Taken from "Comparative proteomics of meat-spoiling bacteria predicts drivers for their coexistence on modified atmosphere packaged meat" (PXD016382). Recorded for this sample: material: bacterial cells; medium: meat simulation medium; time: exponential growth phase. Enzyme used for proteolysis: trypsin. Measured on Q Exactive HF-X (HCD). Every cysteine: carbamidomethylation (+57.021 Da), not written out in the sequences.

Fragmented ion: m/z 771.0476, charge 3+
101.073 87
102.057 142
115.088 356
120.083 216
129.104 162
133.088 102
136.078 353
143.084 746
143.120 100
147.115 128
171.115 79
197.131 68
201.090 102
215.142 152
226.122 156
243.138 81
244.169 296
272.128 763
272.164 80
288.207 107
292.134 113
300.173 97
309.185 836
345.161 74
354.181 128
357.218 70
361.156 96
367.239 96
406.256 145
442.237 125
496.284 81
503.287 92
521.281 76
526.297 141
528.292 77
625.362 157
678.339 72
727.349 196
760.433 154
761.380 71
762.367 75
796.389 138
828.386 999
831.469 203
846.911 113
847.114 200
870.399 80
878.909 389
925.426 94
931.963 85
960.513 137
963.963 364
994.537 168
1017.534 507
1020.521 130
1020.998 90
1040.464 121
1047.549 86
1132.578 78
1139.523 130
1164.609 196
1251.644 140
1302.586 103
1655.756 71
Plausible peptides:
* AAELGITPQQYVDDM[Oxidation]AADMKK (prob. 0.99)
Modifications: oxidation on M15
Chemical formula: C98H159N25O35S2
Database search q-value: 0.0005
Protein's organism: Carnobacterium divergens
Measured neutral mass: 2310.121 Da
Order not fixed by the main ion series: P8-Q10, V12-D13, D14-A17, M19-K20
Assigned peaks: immonium Q (101.073); immonium E (102.057); a2 (115.088); y1-H2O (129.104); immonium Y (136.078); b2 (143.084); internal-LG-CO (143.120); y1 (147.115); internal-LG (171.115); internal-IT-H2O (197.131); internal-AE (201.090); internal-IT (215.142); internal-PQ (226.122); internal-EL (243.138); b3 (272.128); internal-GIT (272.164); internal-PQQ (354.181); y3 (406.256); b5 (442.237); y4 (521.281); y14-CH4SO^2+ (796.389); y14^2+ (828.386); y15-CH4SO^2+ (846.911); y15-NH3^2+ (870.399); y15^2+ (878.909); y8 (925.426); y17-CH4SO^2+ (931.963); y17^2+ (963.963); y10 (1139.523); y11 (1302.586); y14 (1655.756)
Likely also present: AGYSFGEASAVDQLK/2 at m/z 771.89, with b3 (292.134); y4 (503.287); y7 (760.433); y8 (831.469); y9 (960.513); y10 (1017.534); y11 (1164.609); y12 (1251.644)